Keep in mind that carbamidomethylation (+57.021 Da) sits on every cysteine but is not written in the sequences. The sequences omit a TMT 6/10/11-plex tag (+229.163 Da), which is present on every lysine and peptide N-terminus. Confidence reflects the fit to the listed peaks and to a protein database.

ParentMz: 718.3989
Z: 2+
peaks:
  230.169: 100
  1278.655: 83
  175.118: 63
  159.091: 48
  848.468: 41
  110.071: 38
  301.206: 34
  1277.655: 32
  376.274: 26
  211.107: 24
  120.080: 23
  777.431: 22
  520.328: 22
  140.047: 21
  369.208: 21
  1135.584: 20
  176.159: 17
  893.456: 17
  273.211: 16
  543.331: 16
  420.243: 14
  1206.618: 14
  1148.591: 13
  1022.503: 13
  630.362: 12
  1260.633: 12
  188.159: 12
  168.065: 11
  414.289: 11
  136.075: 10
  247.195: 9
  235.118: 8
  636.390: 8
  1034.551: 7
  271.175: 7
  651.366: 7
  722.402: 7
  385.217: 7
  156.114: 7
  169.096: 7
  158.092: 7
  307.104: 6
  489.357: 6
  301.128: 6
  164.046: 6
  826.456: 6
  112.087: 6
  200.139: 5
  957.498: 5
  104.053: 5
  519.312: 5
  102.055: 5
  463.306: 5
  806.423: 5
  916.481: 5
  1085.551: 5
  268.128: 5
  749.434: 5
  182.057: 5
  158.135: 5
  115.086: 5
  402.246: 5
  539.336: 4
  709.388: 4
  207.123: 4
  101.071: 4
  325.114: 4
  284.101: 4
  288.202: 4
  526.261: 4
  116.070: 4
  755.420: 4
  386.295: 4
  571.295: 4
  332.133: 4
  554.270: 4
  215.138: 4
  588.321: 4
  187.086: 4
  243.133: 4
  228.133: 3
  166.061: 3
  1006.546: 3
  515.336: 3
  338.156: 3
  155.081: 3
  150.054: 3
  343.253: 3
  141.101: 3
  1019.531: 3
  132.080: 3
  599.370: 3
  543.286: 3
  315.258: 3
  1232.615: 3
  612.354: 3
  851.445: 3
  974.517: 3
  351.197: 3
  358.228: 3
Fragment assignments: tag ion (230.169), y1 (175.118), imm. W (159.091), b6 (848.468), b1 (301.206), imm. F (120.080), b5 (777.431), y9 (1135.584), y7 (893.456), a1 (273.211), b3 (543.331), b8 (1148.591), y8 (1022.503), b4 (630.362), b2 (414.289), b7 (1034.551), y2-17 (271.175), y3-17 (385.217), y1-17 (158.092), imm. R-17 (112.087), imm. E (102.055), y6 (806.423), a5 (749.434), y3 (402.246), parent-18(2+) (709.388), y2 (288.202), a2 (386.295), y4-17 (571.295), y4 (588.321), a7 (1006.546), a3 (515.336), b4-18 (612.354)
Putative peptide: ALESFAWNIR, very strong
PTMs: only the fixed ones | Theoretical neutral mass: 1434.7822 Da | Mass error: +0.7 ppm | Explained intensity: 47% | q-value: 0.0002 | Precursor neutral mass: 1434.783 Da

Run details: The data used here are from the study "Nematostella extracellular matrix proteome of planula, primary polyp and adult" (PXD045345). Sample: Nematostella vectensis. Digestion: trypsin. Acquired on Q Exactive.